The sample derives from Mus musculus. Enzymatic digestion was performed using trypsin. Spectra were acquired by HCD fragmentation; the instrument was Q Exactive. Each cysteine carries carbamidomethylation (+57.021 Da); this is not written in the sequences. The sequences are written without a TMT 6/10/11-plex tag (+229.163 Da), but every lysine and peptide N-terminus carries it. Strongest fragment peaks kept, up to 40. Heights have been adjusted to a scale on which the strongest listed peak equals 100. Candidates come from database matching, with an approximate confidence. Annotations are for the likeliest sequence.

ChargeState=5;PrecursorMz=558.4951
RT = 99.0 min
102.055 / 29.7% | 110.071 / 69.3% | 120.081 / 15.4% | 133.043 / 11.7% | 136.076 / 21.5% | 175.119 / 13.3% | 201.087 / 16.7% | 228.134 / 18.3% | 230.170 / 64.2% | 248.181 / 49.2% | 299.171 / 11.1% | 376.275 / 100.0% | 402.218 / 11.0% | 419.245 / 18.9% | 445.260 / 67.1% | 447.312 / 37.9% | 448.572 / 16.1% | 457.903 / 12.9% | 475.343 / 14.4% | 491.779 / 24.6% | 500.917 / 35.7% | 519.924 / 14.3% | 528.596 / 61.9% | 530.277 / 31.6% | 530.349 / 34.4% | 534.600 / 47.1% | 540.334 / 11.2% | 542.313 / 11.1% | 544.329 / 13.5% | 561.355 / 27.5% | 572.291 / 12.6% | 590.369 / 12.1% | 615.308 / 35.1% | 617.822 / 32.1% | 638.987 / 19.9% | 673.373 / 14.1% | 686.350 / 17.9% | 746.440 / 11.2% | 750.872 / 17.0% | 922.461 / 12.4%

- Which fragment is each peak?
  376.275 = y1, 110.071 = immonium H, 230.170 = whole tag, 534.600 = b12+++, 447.312 = y2, 500.917 = b11+++, 615.308 = b14+++, 617.822 = b9++, 102.055 = immonium E, 561.355 = y3, 491.779 = b7++, 638.987 = b15+++, 686.350 = b10++, 750.872 = b11++, 201.087 = int EA, 673.373 = y4-NH3, 544.329 = y3-NH3, 457.903 = b10+++, 572.291 = b13+++, 922.461 = b14++

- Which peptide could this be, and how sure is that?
  IVDRPGDHDHETLEAIAENAK
Confidence: 0.90

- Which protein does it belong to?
  CCA tRNA nucleotidyltransferase 1, mitochondrial (Trnt1, Q8K1J6), residues 208 to 228.

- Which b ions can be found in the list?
  b7, b9, b10, b11, b12, b13, b14 and b15.